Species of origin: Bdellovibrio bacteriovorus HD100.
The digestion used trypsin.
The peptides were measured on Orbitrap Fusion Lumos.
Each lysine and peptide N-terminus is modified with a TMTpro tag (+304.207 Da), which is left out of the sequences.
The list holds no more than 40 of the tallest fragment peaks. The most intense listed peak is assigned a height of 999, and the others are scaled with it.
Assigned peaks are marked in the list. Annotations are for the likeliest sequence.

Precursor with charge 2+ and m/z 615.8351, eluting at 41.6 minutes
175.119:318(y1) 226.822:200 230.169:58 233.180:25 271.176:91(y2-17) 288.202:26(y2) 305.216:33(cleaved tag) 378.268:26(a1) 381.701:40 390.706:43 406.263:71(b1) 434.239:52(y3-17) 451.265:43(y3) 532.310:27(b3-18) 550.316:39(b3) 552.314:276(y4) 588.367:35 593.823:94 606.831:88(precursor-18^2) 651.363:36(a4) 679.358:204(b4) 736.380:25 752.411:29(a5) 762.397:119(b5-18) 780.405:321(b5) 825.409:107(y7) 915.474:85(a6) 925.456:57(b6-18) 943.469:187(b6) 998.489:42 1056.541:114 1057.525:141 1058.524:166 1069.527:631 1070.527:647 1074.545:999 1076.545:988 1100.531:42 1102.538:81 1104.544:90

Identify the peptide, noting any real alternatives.
#1 TGSETYLR [0.99]